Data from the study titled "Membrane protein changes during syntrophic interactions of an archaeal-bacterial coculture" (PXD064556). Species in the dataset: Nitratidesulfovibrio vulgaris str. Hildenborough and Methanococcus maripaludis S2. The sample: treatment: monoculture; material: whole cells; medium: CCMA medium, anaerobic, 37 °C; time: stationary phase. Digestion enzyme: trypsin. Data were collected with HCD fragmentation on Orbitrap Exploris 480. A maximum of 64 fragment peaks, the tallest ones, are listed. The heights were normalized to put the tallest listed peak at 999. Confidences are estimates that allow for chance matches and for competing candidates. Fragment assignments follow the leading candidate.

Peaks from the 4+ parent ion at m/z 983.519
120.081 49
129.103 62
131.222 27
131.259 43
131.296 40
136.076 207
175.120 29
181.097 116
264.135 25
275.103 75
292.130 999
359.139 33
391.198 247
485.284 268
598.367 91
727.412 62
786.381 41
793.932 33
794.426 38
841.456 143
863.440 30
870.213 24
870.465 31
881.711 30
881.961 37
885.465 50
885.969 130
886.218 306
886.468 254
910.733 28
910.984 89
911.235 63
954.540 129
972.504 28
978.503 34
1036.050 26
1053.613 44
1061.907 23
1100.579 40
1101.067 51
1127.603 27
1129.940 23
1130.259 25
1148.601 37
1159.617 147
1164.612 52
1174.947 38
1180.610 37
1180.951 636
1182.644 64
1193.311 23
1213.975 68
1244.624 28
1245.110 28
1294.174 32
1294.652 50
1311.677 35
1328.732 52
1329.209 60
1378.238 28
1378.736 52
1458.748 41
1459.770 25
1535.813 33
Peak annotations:
* 175.12 = y1 +R
* 485.28 = y4 +PNV
* 598.37 = y5 +I
* 727.41 = y6 +E
* 841.46 = y7 +N
* 954.54 = y8 +L
* 1053.61 = y9 +V
* 1182.64 = y10 +E
* 1458.75 = y12 +FE
* 793.93 = y13^2 +K
* 1036.05 = y18^2
* 1100.58 = y19^2 +E
* 1164.61 = y20^2 +K
* 1378.24 = y24^2
* 1148.60 = y31^3
* 1180.95 = y32^3 +P
* 885.97 = y32^4
* 1213.98 = y33^3 +V
* 910.73 = y33^4
* 292.13 = b2 +YQ
* 391.20 = b3 +V
* 1294.65 = y11-NH3
* 275.10 = b2-NH3
* 264.14 = a2
* 359.14 = internal PGGM(+15.99)
* 120.08 = imm(F)
* 136.08 = imm(Y)
* 794.43 = y13^2 13C
* 886.22 = y32^4 13C
* 886.47 = y32^4 13C2
* 910.98 = y33^4 13C
* 911.24 = y33^4 13C2
* 1378.74 = y24^2 13C
What it could be:
1) YQVPGGM(+15.99)LSNLVSQLKEQGALDKFEEVLNEIPNVR - near certain
Modifications: oxidation on M7; Bond coverage: 17 of 34; Taxon: Methanococcus maripaludis; Order not shown by the fragments: Y1-Q2, G5-L11, V12-L15, Q18-D22, F24-E25, P32-V34